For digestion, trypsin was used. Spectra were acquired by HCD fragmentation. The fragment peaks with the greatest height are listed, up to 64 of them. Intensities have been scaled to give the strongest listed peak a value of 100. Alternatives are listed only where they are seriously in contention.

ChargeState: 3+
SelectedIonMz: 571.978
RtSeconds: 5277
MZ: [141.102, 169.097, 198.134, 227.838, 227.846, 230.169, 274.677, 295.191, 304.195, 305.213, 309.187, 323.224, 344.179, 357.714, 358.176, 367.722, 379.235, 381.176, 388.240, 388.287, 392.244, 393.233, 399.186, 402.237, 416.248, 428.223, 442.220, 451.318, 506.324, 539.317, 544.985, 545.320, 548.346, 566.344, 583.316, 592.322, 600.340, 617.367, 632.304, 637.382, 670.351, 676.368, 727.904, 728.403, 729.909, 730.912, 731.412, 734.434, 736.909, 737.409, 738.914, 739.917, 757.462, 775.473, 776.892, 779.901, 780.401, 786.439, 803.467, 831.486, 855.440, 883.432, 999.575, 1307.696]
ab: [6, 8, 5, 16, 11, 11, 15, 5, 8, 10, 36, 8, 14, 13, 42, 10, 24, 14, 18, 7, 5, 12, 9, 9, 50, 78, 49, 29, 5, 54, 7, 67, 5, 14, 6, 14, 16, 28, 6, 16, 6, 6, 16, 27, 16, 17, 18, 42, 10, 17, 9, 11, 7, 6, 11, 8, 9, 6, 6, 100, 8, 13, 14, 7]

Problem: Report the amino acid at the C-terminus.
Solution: Lysine, symbol K.

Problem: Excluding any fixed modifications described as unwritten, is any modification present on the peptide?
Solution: Yes. Modification list: a TMTpro tag on the N-terminus, phosphorylation on S3 and a TMTpro tag on K10.

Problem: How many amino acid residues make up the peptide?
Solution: Length: 10 residues.

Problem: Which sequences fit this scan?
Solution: [TMTpro]-SRS[Phospho]PAPPADK[TMTpro]
How sure: 0.99
Also possible: none

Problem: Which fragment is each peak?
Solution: [(831.486, "y(5)"), (539.317, "prec-H3PO4+++"), (416.248, "y(5)++"), (442.220, "b(5)++"), (358.176, "b(3)++"), (734.434, "y(4)"), (309.187, "b(3)-H3PO4++"), (451.318, "y(1)"), (617.367, "b(3)-H3PO4"), (637.382, "y(3)"), (274.677, "b(2)++"), (566.344, "y(2)"), (999.575, "y(7)"), (381.176, "int PPAD"), (357.714, "b(4)-H3PO4++"), (883.432, "b(5)"), (393.233, "b(5)-H3PO4++"), (305.213, "whole tag"), (367.722, "y(4)++"), (855.440, "a(5)"), (169.097, "int PA"), (141.102, "int PA-CO"), (632.304, "b(9)++"), (583.316, "b(9)-H3PO4++"), (548.346, "b(2)"), (392.244, "b(1)")]

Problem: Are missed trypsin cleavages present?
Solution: Missed sites: 1, after R2.

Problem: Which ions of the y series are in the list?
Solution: y1, y2, y3, y4, y5 and y7.

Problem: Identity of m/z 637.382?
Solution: The annotation at m/z 637.382 is y(3), which stands for the last 3 residues (ADK), charge 1+.

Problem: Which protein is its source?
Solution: Nuclear receptor corepressor 2 (NCOR2, Q9Y618), residues 1023 to 1032.